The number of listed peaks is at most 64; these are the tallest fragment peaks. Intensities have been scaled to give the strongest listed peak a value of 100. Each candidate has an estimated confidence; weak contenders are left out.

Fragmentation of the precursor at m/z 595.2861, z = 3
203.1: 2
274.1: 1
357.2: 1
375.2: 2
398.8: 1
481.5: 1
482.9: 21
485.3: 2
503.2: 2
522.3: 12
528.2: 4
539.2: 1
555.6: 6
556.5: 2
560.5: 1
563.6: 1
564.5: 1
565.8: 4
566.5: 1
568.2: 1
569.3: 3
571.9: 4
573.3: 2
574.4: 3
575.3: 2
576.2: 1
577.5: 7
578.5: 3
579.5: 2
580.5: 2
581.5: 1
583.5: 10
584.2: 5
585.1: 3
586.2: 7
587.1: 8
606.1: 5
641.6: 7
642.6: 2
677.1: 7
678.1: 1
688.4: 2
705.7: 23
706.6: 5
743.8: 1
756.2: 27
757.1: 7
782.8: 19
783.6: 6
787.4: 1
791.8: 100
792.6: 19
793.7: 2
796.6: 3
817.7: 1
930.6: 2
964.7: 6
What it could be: {"AMATGAAGSSYQGTVFHK": 0.90}
PTMs: none
Theoretical neutral mass: 1782.8359 Da
Precursor mass error: +0.3 ppm
Share of listed intensity explained: 51%
Backbone bonds with an ion: 5 of 17
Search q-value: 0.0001
Neutral mass: 1782.836 Da
Stretches of unproven order: A1-M2, G5-A6, G8-K18
Matched peaks:
| m/z | ion |
|---|---|
| 203.1 | b2 |
| 375.2 | b4 |
| 522.3 | y16-H2O+++ or y16-NH3+++ |
| 574.4 | b7 |
| 641.6 | y12++ |
| 705.7 | y14++ |
| 756.2 | y15++ |
| 782.8 | y16-H2O++ or y16-NH3++ |
| 791.8 | y16++ |

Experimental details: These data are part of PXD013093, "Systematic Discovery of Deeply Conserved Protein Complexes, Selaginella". Derived from Selaginella moellendorffii. Conditions of this sample: run type: fraction series; material: green tissue; extract: native protein extract, size exclusion chromatography; fraction: SEC fraction 26. Protein digestion was performed with trypsin. Spectrometer: Orbitrap Fusion Lumos. Fragments were measured at unit resolution, so match them within 0.5 m/z.